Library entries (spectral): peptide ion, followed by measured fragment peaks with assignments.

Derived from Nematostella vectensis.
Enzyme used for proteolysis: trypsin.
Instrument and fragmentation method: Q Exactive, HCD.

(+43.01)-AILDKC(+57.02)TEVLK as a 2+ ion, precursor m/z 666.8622
104.053 | 33%
110.072 | 16%
120.081 | 36%
129.102 | 53% = y1-H2O
130.086 | 25% = y1-NH3
136.076 | 26%
147.113 | 46% = y1
157.134 | 18%
175.119 | 11%
185.129 | 11%
200.139 | 11% = a2
201.123 | 43%
203.121 | 20%
216.098 | 12%
228.134 | 53% = b2
229.118 | 83%
259.093 | 11%
260.197 | 23% = y2
315.136 | 14%
360.157 | 37%
436.708 | 10%
439.246 | 11% = y7++
553.304 | 26% = y9++
574.331 | 12%
609.840 | 17% = y10++
645.360 | 41%
654.335 | 9%
658.351 | 23% = precursor-NH3++
699.385 | 18%
703.374 | 20%
749.387 | 17% = y6
773.861 | 16%
818.404 | 13%
846.402 | 10%
872.402 | 16%
875.421 | 100%
877.478 | 14% = y7
974.485 | 54%
992.507 | 34% = y8
1105.577 | 28%
How sure: 0.85